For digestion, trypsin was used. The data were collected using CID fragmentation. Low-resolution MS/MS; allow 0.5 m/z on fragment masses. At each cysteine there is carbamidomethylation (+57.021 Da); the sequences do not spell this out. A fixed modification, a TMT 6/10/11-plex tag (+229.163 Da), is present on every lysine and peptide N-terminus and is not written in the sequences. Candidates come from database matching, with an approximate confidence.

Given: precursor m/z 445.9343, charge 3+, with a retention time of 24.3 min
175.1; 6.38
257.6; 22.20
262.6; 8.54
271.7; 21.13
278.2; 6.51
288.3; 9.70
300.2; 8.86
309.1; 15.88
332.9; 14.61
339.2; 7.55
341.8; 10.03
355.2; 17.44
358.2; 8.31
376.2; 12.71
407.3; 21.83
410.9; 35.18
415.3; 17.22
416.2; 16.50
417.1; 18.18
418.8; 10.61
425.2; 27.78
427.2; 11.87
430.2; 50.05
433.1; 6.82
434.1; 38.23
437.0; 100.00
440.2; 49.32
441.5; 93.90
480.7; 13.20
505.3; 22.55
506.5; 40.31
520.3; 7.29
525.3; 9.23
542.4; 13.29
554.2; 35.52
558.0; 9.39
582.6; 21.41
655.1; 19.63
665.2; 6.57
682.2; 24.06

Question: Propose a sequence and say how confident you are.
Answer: QTVTTAEK, 0.99

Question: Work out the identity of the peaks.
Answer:
ion	m/z
precursor-H2O³⁺	440.2
y2	505.3
b6-H2O²⁺	407.3
b7²⁺ or y7-H2O²⁺	480.7
y1	376.2
b1	358.2
y4²⁺	339.2

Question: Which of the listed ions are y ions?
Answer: y1, y2 and y4.

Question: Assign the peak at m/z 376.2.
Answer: m/z 376.2 corresponds to y1, i.e. the last residue (K), charge 1+.

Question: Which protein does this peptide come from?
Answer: Leucine-rich repeat flightless-interacting protein 2 (Lrrfip2, A0A668KLE1), residues 517 to 524.

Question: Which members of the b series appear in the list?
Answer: b1.